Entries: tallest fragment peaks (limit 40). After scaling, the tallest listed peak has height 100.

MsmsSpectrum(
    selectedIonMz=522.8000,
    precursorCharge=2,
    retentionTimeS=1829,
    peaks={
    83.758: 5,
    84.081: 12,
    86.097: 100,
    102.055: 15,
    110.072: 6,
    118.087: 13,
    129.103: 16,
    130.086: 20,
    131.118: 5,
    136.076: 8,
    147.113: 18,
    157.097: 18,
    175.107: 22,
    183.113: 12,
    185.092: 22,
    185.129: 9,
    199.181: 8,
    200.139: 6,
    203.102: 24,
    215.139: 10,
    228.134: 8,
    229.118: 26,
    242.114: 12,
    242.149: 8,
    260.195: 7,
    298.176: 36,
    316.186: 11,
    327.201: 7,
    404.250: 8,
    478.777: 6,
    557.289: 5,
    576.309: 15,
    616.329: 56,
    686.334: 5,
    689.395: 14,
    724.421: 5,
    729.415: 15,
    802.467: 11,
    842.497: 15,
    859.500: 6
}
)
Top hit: TTLLPDGTVK
Reliability: 99%
Mods: none | Calculated monoisotopic mass: 1043.5863 Da | Explained intensity: 61% | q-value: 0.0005 | Residues the ladder does not order: P5-D6, G7-V9
Peak annotations: 147.113 (y1+ +K), 404.250 (y4+ +GTV), 616.329 (y6+ +PD), 729.415 (y7+ +L), 842.497 (y8+ +L), 203.102 (b2+ +TT), 316.186 (b3+ +L), 129.103 (y1-H2O+), 130.086 (y1-NH3+), 185.092 (b2-H2O+), 298.176 (b3-H2O+), 175.107 (a2+), 215.139 (int. TL), 84.081 (imm. K-NH3), 86.097 (imm. L/I)

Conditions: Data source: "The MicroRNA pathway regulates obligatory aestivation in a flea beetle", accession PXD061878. Origin (species): Psylliodes chrysocephalus. Recorded for this sample: material: whole body, adult females (pool of 4). Digestion: trypsin. The fragmentation method was HCD, and the measurements were made on Q Exactive.